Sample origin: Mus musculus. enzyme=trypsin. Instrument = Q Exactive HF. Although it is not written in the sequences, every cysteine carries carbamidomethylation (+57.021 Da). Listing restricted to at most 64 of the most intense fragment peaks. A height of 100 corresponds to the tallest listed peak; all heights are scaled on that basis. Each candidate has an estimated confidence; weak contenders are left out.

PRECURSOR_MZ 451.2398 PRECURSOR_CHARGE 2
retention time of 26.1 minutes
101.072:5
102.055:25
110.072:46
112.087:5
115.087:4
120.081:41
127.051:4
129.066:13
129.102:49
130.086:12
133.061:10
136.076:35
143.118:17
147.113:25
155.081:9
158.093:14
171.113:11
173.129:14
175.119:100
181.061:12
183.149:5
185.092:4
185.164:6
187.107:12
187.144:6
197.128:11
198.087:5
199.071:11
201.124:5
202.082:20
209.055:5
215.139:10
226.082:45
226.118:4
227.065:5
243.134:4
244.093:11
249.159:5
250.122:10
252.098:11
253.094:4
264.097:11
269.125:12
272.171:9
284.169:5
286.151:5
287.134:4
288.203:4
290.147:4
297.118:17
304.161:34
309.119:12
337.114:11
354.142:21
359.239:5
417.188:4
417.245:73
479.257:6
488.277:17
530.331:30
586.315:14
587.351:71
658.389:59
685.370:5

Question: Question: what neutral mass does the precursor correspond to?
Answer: 900.465 Da, calculated as (m/z − 1.00728) × 2.

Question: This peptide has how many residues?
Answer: 8 residues long.

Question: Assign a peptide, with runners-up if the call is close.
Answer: ENAGLLER
Estimated probability: 0.99

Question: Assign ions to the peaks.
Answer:
101.072 → internal-AG-CO
102.055 → a1+
112.087 → immonium R-NH3
129.066 → internal-AG
143.118 → internal-GL-CO
158.093 → y1-NH3+
171.113 → internal-GL
175.119 → y1+
215.139 → internal-LE-CO
226.082 → b2-H2O+
227.065 → b2-NH3+
243.134 → internal-LE
244.093 → b2+
286.151 → y2-H2O+
287.134 → a3+
297.118 → b3-H2O+
304.161 → y2+
354.142 → b4-H2O+
417.245 → y3+
530.331 → y4+
587.351 → y5+
658.389 → y6+

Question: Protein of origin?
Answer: IQ motif and Sec7 domain 1 (Iqsec1, A0A1D5RM83), residues 49 to 56.

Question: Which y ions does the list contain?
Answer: y1, y2, y3, y4, y5 and y6.

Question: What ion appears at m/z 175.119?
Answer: It is y1+ at m/z 175.119: the last residue (R), charge 1+.